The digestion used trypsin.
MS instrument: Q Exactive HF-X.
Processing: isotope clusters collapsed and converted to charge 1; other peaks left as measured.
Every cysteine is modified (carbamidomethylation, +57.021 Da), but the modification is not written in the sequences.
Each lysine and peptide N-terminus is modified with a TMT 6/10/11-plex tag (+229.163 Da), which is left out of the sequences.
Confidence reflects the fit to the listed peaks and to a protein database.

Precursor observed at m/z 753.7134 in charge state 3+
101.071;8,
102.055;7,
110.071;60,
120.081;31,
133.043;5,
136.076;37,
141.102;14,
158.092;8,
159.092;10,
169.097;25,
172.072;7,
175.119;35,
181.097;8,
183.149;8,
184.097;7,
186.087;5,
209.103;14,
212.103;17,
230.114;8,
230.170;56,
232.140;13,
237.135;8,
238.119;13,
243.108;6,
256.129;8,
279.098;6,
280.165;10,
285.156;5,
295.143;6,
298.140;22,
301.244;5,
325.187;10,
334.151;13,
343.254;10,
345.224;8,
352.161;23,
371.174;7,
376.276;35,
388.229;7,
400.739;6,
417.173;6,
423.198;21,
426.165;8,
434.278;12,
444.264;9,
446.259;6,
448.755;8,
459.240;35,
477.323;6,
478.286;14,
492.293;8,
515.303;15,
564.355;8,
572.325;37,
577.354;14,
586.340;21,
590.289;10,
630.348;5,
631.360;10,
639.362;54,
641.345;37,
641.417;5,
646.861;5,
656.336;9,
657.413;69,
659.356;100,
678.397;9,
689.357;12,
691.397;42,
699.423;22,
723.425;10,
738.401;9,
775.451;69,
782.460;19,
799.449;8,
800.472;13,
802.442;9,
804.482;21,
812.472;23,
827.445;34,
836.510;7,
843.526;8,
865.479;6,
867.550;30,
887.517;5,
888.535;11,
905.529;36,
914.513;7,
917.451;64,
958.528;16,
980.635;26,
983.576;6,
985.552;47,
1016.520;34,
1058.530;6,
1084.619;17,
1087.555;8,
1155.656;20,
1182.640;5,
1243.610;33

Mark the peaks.
659.356 (b4) | 917.451 (y7) | 230.170 (whole tag) | 639.362 (y5) | 641.345 (b4-H2O) | 136.076 (immonium Y) | 572.325 (b3) | 459.240 (b2) | 175.119 (y1) | 827.445 (b6) | 1016.520 (y8) | 1243.610 (b11) | 120.081 (immonium F) | 232.140 (y2) | 238.119 (internal-SPA-H2O) | 631.360 (a4) | 738.401 (b5-H2O) | 256.129 (internal-SPA) | 345.224 (y3) | 158.092 (y1-NH3) | 799.449 (a6) | 426.165 (internal-YDF) | 492.293 (y4) | 1087.555 (y9) | 243.108 (internal-GNA) | 1058.530 (b9) | 285.156 (internal-NAV)

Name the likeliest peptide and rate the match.
NDLSPASSGNAVYDFFIGR
Est. probability: 0.99
Other possibilities: none

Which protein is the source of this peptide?
Delta(14)-sterol reductase LBR (LBR, Q14739), residues 354 to 372.

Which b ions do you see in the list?
b2, b3, b4, b6, b9 and b11.

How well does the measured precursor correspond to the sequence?
The calculated value is m/z 753.7130, and the resulting error is +0.6 ppm.

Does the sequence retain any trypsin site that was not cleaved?
The peptide contains none.